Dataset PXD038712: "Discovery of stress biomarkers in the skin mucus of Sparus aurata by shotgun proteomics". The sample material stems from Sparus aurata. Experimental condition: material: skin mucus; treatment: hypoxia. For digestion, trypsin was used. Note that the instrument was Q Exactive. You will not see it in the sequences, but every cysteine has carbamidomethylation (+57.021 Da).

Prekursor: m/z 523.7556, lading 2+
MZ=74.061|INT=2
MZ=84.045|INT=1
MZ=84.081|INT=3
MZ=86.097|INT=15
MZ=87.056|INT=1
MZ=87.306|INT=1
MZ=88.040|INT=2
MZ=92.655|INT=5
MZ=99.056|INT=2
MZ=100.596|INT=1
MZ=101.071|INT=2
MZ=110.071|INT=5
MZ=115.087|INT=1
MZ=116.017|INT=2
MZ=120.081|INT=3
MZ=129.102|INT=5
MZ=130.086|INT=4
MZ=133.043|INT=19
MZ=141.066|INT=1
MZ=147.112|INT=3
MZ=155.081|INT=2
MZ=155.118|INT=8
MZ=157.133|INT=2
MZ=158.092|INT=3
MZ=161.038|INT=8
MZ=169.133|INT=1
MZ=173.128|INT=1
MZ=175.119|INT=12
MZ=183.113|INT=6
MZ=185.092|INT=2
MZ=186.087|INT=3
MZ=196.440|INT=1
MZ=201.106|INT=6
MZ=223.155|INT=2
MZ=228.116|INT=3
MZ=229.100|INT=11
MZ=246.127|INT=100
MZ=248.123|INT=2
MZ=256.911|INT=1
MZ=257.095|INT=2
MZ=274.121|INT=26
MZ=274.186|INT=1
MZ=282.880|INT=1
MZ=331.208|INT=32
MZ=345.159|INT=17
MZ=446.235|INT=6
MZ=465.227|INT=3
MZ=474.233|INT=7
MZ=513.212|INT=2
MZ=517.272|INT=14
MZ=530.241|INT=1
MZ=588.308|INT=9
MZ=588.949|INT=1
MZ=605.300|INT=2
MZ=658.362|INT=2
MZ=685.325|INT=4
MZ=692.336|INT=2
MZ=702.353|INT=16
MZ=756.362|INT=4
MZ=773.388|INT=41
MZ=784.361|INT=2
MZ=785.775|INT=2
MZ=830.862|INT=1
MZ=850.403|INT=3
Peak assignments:
y1 +R	175.119
y2 +V	274.186
y3 +G	331.208
y4 +D	446.235
y5 +A	517.272
y6 +A	588.308
y7 +N	702.353
y8 +A	773.388
b2 +CL	274.121
b3 +A	345.159
b5 +NA	530.241
y1-NH3	158.092
y7-NH3	685.325
y8-NH3	756.362
b5-NH3	513.212
a1	133.043
a2	246.127
internal AN	186.087
Imm-L/I	86.097
Imm-N	87.056
Imm-D	88.040
Possible identities:
  CLANAADGVR (99%)
Modified residues: only the fixed ones
Formula: C41H71N15O15S
Calculated monoisotopic mass: 1045.4975 Da
Precursor error: -0.8 ppm
Matched intensity: 72%
Bonds covered: 8 of 9
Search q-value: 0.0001
Protein match: Aminopeptidase like 1 (NPEPL1, A0A671YI76)